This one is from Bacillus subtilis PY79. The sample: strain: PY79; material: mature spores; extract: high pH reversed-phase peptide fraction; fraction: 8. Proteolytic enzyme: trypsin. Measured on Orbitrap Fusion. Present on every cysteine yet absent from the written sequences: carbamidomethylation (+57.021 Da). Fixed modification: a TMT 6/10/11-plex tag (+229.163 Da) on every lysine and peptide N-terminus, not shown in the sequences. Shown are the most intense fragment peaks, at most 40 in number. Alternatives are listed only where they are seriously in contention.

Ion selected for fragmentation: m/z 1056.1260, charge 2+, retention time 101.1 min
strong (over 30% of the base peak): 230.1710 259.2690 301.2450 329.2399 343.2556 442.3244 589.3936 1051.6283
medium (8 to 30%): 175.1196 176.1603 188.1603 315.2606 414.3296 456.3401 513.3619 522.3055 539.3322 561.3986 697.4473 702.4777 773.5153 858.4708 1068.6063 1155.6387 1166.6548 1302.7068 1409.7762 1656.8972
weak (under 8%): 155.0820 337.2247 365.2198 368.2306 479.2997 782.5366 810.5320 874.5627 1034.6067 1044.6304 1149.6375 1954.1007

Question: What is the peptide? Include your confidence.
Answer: VLFIATAN[+0.9840]NLATIPGPLR
Estimated probability: 0.99
Lower-ranked matches: -

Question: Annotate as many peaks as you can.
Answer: {"y1": 175.12, "y5": 539.33, "y10": 1051.63, "y11": 1166.65, "y14": 1409.78, "b1": 329.24, "b2": 442.32, "b3": 589.39, "b4": 702.48, "b5": 773.52, "b6": 874.56, "y3-NH3": 368.23, "y5-NH3": 522.31, "y10-NH3": 1034.61, "y11-NH3": 1149.64, "a1": 301.25, "a2": 414.33, "a3": 561.40, "internal PG": 155.08, "internal IPGP": 365.22, "whole tag": 230.17}

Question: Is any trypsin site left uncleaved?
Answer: No missed sites.

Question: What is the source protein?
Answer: Lon protease 1 (lon1, P37945), residues 464 to 481.

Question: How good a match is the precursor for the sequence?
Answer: m/z (calc) = 1056.1249; error = +1.0 ppm.

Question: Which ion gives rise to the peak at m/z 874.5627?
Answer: m/z 874.5627 is labelled b6, which refers to the first 6 residues (VLFIAT), charge 1+.